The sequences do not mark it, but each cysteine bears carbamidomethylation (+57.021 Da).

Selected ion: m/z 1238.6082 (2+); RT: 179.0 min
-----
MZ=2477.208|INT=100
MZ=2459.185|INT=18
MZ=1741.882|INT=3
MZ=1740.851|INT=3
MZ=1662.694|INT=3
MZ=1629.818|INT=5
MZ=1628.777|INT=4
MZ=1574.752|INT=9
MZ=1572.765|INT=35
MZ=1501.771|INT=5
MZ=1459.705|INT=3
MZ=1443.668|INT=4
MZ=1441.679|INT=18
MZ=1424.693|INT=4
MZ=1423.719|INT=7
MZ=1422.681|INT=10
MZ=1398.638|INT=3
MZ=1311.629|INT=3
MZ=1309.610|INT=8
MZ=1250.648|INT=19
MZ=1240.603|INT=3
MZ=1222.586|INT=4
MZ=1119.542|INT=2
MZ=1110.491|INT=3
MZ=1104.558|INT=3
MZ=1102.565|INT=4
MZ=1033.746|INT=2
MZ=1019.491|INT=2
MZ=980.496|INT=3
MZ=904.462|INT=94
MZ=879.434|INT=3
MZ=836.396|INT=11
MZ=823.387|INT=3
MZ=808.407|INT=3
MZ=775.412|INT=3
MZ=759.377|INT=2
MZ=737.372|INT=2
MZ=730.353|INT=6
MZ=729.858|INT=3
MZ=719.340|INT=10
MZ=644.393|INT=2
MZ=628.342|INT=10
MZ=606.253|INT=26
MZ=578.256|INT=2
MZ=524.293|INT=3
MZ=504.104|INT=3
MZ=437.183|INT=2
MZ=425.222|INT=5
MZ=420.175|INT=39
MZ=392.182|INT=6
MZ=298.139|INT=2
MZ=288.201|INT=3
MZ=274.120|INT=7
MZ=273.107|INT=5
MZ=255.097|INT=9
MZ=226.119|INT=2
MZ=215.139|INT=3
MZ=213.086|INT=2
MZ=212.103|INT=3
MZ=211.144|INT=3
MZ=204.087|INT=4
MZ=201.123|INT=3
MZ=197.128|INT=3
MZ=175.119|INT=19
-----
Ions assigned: y1 +R at 175.12, y7 at 904.46, y8 +D at 1019.49, y12²⁺ at 729.86, y18²⁺ at 1102.57, b2 +(+42.01)-TE at 273.11, b3 +F at 420.18, b4 +W at 606.25, b5 +I at 719.34, b13 at 1572.77, y12-NH3 at 1441.68, y15-NH3 at 1740.85, b2-H2O at 255.10, a3 at 392.18, a4 at 578.26, int(VP) at 197.13, int(IS) at 201.12, int(PN) at 212.10, int(DP) at 213.09, int(PNQVYQ) at 730.35
First choice: (+42.01)-TEFWIISVPGERDPNQVYQR (90%)
Mods: acetylation on the N-terminus; Elemental formula: C112H166N30O34; Theoretical neutral mass: 2475.2183 Da; Intensity explained: 49%; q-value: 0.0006; From protein: V-type proton ATPase subunit C (A0A3Q0KVA0); Stretches of unproven order: T1-E2, I6-V8, P9-R12, P14-Q19

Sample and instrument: organism=Schistosoma mansoni. Recorded for this sample: material: male head; time: adult, 45 days after mouse infection; sex: male. Protein cleavage by trypsin.